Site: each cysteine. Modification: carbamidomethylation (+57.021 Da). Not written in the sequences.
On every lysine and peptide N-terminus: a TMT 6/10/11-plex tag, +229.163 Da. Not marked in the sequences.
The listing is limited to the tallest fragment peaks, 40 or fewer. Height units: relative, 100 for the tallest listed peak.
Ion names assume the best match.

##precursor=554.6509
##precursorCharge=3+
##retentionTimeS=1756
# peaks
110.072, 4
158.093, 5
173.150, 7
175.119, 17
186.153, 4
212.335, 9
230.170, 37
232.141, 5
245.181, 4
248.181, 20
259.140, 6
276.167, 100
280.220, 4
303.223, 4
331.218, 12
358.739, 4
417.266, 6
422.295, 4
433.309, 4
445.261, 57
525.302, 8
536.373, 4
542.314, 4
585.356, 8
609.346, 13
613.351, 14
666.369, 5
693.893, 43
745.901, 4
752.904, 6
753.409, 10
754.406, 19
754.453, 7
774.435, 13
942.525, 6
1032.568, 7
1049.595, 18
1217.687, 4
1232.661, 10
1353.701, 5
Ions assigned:
ion	m/z
y1-NH3	158.093
y1	175.119
tag ion	230.170
y2-NH3	259.140
y2	276.167
a1	303.223
b1	331.218
a2	417.266
b2	445.261
y7^2+	525.302
b3	542.314
a4	585.356
y9^2+	609.346
b4	613.351
y10^2+	666.369
b9^2+	693.893
PFGKD internal	774.435
y7-NH3	1032.568
y7	1049.595
y9	1217.687
Leading candidate: TNPAPFGKDTR
Posterior probability: 99%
Calculated monoisotopic mass: 1660.9302 Da
Intensity explained: 73%
Cleavages seen: 6 of 10
Protein match: Phycobiliprotein ApcE (apcE, P28035)
Residues: 477-487
Taxon: Synechococcus sp.
Neutral mass: 1660.931 Da
Order taken from the database: P5-D9

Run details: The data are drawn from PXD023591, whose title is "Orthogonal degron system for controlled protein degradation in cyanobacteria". The sample originates from Synechococcus elongatus PCC 7942 = FACHB-805. Conditions of this sample: strain: PCC 7942; method: TMT labelling, nanoLC-MS/MS Q Exactive HF-X, HCD DDA; mixed conditions: uninduced, 2 h induced, 4 h induced degron system (3 replicates each). Protein digestion was performed with trypsin.